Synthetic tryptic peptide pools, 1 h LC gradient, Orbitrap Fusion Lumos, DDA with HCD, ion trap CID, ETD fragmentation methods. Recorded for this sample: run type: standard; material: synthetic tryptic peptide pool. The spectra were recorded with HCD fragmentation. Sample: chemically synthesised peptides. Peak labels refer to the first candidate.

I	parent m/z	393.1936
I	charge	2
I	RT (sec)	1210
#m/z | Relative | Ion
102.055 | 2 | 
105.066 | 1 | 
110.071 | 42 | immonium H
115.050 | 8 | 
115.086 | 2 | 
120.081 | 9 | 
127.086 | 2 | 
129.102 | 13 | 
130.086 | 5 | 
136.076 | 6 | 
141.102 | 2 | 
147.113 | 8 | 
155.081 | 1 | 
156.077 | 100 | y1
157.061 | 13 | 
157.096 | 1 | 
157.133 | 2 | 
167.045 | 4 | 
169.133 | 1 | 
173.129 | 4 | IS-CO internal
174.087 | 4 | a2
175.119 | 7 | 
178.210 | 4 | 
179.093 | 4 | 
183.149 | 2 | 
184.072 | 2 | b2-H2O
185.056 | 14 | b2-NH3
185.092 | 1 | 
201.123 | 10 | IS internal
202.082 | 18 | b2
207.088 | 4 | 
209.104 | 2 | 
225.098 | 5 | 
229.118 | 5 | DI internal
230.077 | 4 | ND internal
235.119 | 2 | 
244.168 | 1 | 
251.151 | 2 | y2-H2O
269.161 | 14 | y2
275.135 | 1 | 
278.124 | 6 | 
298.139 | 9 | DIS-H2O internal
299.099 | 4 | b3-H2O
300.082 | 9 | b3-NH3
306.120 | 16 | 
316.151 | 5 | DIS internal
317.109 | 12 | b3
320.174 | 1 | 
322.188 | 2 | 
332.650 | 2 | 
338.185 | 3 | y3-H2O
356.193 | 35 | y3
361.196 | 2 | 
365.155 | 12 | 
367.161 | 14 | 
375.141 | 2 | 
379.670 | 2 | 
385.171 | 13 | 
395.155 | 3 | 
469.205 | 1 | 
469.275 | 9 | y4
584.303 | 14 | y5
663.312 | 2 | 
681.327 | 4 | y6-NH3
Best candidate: SNDISIH
ID confidence: 90%
Not ruled out: NSDLSIH (10%)
PTMs: none | Molecular formula: C32H52N10O13 | Intensity explained: 63% | Backbone bonds with an ion: 5 of 6 | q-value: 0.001